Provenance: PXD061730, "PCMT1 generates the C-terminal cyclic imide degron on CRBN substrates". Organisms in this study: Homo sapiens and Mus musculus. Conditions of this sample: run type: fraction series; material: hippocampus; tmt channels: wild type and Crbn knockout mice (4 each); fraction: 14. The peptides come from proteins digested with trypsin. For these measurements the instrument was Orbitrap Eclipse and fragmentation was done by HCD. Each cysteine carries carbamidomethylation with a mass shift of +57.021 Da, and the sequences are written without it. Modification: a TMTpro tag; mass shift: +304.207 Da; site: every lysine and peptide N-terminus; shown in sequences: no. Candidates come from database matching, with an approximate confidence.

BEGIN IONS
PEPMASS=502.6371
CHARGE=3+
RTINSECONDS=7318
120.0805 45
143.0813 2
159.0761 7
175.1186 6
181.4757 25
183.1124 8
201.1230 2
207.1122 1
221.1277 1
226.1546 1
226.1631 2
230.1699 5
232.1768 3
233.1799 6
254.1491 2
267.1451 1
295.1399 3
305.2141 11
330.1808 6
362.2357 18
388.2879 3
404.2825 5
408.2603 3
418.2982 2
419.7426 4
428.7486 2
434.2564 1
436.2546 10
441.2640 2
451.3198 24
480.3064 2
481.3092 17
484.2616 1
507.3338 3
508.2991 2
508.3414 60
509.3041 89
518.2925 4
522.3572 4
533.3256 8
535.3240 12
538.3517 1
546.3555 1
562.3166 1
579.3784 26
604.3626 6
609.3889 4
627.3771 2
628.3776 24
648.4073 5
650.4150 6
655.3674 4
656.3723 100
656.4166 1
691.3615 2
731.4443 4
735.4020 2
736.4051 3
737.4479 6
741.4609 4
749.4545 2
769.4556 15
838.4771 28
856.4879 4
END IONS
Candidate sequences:
1. GFFLSAAGK 0.99
Mods: only the fixed ones; Elemental formula: C59[13C]14H114N12[15N]4O17; Calculated monoisotopic mass: 1504.8899 Da; Matched intensity: 75%; Bond coverage: 8 of 8; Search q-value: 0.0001; Neutral mass: 1504.889 Da
Fragment assignments:
| m/z | ion |
|---|---|
| 451.3198 | y1 |
| 226.1631 | y1++ |
| 508.3414 | y2 |
| 579.3784 | y3 |
| 650.4150 | y4 |
| 737.4479 | y5 |
| 362.2357 | b1 |
| 509.3041 | b2 |
| 656.3723 | b3 |
| 769.4556 | b4 |
| 856.4879 | b5 |
| 838.4771 | b5-H2O |
| 481.3092 | a2 |
| 628.3776 | a3 |
| 741.4609 | a4 |
| 143.0813 | internal AA |
| 159.0761 | internal SA |
| 183.1124 | internal LS-H2O |
| 201.1230 | internal LS |
| 120.0805 | Imm-F |
| 305.2141 | cleaved tag |